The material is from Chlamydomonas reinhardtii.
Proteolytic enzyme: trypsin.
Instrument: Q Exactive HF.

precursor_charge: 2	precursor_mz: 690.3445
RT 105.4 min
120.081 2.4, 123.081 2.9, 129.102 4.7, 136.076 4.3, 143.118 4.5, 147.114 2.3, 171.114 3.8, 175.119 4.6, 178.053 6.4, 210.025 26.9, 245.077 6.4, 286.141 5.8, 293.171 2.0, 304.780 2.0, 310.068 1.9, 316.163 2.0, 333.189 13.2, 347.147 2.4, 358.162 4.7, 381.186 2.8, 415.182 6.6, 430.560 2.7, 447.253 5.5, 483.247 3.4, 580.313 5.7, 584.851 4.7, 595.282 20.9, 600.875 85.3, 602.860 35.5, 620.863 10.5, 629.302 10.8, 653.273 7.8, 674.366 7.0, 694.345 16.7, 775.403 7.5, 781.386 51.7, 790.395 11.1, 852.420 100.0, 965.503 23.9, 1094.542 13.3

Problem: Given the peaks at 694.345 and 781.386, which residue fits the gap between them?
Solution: The step is 87.041; serine (S) has residue mass 87.032 and matches it.

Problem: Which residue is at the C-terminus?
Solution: Arginine (R)

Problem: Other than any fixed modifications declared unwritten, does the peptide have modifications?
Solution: Negative.

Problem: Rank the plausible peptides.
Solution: AVDELASVFDTGR 99%

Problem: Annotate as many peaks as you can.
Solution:
y8 852.42
y7 781.39
y9 965.50
y5 595.28
y6 694.35
y10 1094.54
y3 333.19
b4 415.18
internal DE 245.08
b3 286.14
internal DEL 358.16
y1 175.12
a2 143.12
b2 171.11
y9(2+) 483.25
F immonium 120.08
y3-17 316.16